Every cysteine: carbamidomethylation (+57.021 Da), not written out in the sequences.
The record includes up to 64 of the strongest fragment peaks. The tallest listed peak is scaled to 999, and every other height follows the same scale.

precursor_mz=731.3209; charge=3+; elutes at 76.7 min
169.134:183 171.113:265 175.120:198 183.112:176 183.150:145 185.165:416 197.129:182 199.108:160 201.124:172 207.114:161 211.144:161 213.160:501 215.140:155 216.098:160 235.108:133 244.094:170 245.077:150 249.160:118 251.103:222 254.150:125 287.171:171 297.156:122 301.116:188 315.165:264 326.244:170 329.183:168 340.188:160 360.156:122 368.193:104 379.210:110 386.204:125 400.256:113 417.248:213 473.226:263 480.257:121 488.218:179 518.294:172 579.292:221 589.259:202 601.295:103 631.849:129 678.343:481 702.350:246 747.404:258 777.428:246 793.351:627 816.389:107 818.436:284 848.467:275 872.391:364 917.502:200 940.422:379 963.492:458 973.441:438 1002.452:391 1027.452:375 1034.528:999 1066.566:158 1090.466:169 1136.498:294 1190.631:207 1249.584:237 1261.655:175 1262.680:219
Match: TPFDQIGGADYSFDCTGNVK [fairly high]
Chemical formula: C95H138N24O34S
Theoretical neutral mass: 2190.9528 Da
Intensity explained: 26%
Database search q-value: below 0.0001
Precursor neutral mass: 2190.941 Da
Residues whose order the peaks leave open: T1-P2, F3-Q5, A9-D10, D14-C15, G17-K20
Fragment matches: 793.351: y7, 1002.452: b10, 940.422: y8, 1027.452: y9, 171.113: a2, 702.350: b6, 417.248: y4, 589.259: b5, 301.116: internal GGAD, 488.218: internal PFDQ, 518.294: y5, 244.094: internal GAD, 199.108: b2, 360.156: internal PFD, 816.389: b8, 601.295: internal PFDQI
Likely co-fragmented peptide: LVLYTGGYDSFAR, 2+, precursor 731.37. Ions: 175.120: y1, 213.160: b2, 326.244: b3, 480.257: y4, 872.391: y8, 973.441: y9, 1136.498: y10, 1249.584: y11

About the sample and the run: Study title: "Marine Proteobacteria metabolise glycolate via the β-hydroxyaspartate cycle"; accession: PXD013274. Source species: Paracoccus denitrificans PD1222. Digest: trypsin. The instrument in this experiment was Q Exactive.